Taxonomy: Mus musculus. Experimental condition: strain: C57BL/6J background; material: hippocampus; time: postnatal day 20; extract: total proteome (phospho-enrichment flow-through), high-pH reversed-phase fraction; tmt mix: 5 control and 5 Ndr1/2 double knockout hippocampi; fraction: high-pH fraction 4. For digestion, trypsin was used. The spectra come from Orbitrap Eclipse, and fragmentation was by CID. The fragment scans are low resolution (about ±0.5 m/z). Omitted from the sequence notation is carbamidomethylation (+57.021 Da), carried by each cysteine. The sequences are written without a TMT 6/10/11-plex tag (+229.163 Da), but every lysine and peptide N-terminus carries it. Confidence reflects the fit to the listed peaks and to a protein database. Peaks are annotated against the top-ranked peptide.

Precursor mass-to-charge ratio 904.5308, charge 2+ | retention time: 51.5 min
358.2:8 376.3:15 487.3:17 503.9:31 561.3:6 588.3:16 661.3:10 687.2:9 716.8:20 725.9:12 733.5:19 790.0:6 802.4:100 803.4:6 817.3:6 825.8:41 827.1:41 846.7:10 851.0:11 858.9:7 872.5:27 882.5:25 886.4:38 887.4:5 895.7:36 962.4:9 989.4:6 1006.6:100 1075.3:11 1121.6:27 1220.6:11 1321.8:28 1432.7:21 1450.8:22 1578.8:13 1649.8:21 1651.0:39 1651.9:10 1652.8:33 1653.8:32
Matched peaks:
- 376.3: y1 +K
- 733.5: y2 +K
- 846.7: y3 +L
- 1006.6: y4 +C
- 503.9: y4(2+)
- 1121.6: y5 +D
- 561.3: y5(2+)
- 1220.6: y6 +V
- 1321.8: y7 +T
- 661.3: y7(2+)
- 1450.8: y8 +E
- 725.9: y8(2+)
- 358.2: b1 +Q
- 487.3: b2 +E
- 588.3: b3 +T
- 802.4: b5 +VD
- 962.4: b6 +C
- 1432.7: b8 +LK
- 716.8: b8(2+) or y8-H2O(2+)
- 895.7: precursor-H2O(2+)
- 803.4: b5 13C
Leading candidate: QETVDCLKK
Confidence: 0.99
Close rivals: -
Mods: only the fixed ones
Molecular formula: C70[13C]12H141N16[15N]3O23S
Monoisotopic mass: 1807.0482 Da
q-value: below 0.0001
Neutral mass: 1807.047 Da